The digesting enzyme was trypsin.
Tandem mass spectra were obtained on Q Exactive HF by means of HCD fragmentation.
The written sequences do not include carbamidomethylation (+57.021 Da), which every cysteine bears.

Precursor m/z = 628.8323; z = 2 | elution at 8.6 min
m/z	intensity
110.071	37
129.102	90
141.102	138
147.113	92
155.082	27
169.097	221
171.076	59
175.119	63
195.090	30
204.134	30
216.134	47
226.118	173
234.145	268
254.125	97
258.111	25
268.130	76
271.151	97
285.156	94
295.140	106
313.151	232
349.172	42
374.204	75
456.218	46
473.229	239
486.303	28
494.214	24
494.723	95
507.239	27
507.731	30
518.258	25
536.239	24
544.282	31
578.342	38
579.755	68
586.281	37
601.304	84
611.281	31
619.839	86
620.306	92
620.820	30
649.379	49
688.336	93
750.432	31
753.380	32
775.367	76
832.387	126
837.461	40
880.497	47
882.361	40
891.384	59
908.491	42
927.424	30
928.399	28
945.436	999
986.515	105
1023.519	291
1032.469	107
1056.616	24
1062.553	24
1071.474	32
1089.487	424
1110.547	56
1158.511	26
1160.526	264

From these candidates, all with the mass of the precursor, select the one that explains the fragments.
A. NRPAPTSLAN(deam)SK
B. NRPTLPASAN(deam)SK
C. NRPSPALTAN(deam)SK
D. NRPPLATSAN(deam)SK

Option: D; peptide: NRPPLATSAN(deam)SK.

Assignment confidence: 0.99
Peak assignments:
129.102 y1-H2O
147.113 y1
216.134 y2-H2O
234.145 y2
254.125 b2-NH3
271.151 b2
349.172 y3
507.239 y5
578.342 b5
649.379 b6
750.432 b7
837.461 b8
880.497 a9
908.491 b9
986.515 y10
1023.519 b10
1110.547 b11